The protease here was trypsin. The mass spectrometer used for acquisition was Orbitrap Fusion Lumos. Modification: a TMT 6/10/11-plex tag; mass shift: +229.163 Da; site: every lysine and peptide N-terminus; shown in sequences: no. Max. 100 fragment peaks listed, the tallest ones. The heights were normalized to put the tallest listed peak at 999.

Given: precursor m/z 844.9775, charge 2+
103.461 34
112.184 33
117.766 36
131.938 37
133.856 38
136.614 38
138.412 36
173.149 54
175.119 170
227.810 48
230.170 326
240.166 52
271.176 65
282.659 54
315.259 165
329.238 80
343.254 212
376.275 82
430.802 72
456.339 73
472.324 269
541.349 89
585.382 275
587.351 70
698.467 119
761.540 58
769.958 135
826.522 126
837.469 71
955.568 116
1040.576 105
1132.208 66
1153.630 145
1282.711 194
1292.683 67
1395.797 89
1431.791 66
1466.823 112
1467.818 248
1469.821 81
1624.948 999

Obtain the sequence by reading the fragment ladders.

For precursor m/z 844.9775 and charge 2+: neutral mass 1687.940 Da.

y series (read from the C-terminus; start 19.018, water plus a proton):
y1 175.119: +156.101 = R
y? 472.324: +297.205 = an unresolved gap
y? 587.351: +115.027 = D
Step from the last y ion to MH+: 1101.60 = an unresolved gap

b series (read from the N-terminus; start 1.007, a proton):
b1 343.254: +342.247 = L/I with the terminal +229.16
b2 456.339: +113.085 = L/I
b3 585.382: +129.043 = E
b4 698.467: +113.085 = L/I
b5 826.522: +128.055 = Q
b6 955.568: +129.046 = E

From b 955.568, y 587.351 and the neutral mass: 147.04 = M(+15.99)

What the steps support is LLELQEM(+15.99)D[297.205 Da]R; they leave the rest open. Leu and Ile weigh the same, so both are written L.

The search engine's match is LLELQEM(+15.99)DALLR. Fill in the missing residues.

ALL weighs 297.205, for the gap of 297.205.
The peptide's calculated mass is 1687.938 Da.

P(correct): 99%
Ion assignments:
tag ion: 230.170
b3: 585.382
y4: 472.324
b1: 343.254
y1: 175.119
a1: 315.259
b8-CH4SO: 1153.630
b5: 826.522
b4: 698.467
b6: 955.568
y9-CH4SO: 1040.576
b2: 456.339
y5: 587.351
y2-NH3: 271.176